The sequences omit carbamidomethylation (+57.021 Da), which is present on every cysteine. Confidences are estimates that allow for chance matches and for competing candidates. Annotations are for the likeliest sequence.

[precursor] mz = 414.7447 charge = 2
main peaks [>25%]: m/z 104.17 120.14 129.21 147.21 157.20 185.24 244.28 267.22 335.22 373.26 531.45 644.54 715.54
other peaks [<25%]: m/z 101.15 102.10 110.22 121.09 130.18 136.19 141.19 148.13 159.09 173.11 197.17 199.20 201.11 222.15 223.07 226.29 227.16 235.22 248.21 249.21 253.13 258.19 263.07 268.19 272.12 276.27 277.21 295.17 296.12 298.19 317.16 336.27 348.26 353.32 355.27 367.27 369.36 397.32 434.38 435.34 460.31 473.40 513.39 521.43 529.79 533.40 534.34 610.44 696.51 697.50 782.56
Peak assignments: 157.20 (a2) | 373.26 (y3) | 644.54 (y6) | 185.24 (b2) | 715.54 (y7) | 531.45 (y5) | 129.21 (y1-H2O) | 147.21 (y1) | 460.31 (y4) | 697.50 (y7-H2O) | 276.27 (y2) | 355.27 (y3-H2O) | 369.36 (b4) | 258.19 (y2-H2O) | 513.39 (y5-H2O) | 298.19 (b3)
Best hit: IAIASPEK (prob. 99%)
Calculated monoisotopic mass: 827.4753 Da | Explained intensity: 43% | Bonds covered: 7 of 7 | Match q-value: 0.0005 | Observed mass: 827.475 Da | Order taken from the database: none

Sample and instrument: Proteins were subjected to digestion with trypsin. Spectra were acquired by HCD fragmentation. MS2 resolution: low (0.5 m/z tolerance).